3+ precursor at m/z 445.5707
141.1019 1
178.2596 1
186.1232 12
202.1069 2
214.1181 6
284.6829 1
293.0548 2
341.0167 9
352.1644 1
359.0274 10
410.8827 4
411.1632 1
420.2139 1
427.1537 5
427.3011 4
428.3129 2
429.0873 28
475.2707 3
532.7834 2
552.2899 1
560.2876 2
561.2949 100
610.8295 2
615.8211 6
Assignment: NVGDWLRGVYR (90%)
Modifications: none
Calculated mass: 1333.6891 Da
Mass error: +0.9 ppm
Explained intensity: 61%
Backbone bonds with an ion: 4 of 10
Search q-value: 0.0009
Protein match: Mitochondrial import receptor subunit TOM6 homolog (TOMM6, Q96B49)
Location: 23-33
Observed mass: 1333.690 Da
Stretches of unproven order: W5-R11
Annotation:
ion	m/z
a2+	186.1232
b2+	214.1181
y7++	475.2707
y8++	532.7834
y9-H2O++	552.2899
y9++	561.2949
y10++	610.8295

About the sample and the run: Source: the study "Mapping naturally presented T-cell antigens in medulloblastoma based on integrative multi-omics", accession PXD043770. Taxon: Homo sapiens. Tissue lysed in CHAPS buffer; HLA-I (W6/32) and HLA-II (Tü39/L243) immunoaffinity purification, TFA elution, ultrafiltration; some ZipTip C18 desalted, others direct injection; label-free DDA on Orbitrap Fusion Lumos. Sample details: material: brain tumor tissue; clinical group: medulloblastoma; extract: HLA class I immunoprecipitation (W6/32). Data were acquired on peptides that had not been treated with a protease. Mass spectrometer: Orbitrap Fusion Lumos. Fragmentation method: CID.